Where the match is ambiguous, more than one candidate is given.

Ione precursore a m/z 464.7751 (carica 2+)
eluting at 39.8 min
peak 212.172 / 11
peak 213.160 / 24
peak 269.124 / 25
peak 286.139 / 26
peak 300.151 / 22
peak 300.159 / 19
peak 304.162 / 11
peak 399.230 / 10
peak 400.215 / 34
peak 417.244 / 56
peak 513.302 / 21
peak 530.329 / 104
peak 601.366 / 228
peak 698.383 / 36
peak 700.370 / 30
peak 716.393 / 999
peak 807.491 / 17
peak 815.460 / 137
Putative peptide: LVDALLER
Reliability: 0.99
Modifications: none
Formula: C41H73N11O13
Theoretical neutral mass: 927.5389 Da
Share of listed intensity explained: 93%
Cleavages seen: 6 of 7
Protein match: Acetylornithine aminotransferase 1 (argD1, Q9AAL3)
Protein positions: 304-311
Protein's organism: Caulobacter vibrioides
Neutral mass: 927.536 Da
Cleavage: one end was not made by the enzyme
Order taken from the database: E7-R8
Fragment assignments:
peak 212.172 / 11 [?]
peak 213.160 / 24 [b_2]
peak 269.124 / 25 [?]
peak 286.139 / 26 [internal VDA]
peak 300.151 / 22 [?]
peak 300.159 / 19 [?]
peak 304.162 / 11 [y_2]
peak 399.230 / 10 [?]
peak 400.215 / 34 [y_3-NH3]
peak 417.244 / 56 [y_3]
peak 513.302 / 21 [y_4-NH3]
peak 530.329 / 104 [y_4]
peak 601.366 / 228 [y_5]
peak 698.383 / 36 [y_6-H2O]
peak 700.370 / 30 [?]
peak 716.393 / 999 [y_6]
peak 807.491 / 17 [?]
peak 815.460 / 137 [y_7]

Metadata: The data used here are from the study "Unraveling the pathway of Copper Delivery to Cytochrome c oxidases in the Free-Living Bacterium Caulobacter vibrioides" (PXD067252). Material from Caulobacter vibrioides NA1000 was analysed. Sample details: strain: NA1000; material: whole cells. Enzyme used for proteolysis: trypsin. Analysis was carried out on timsTOF Pro.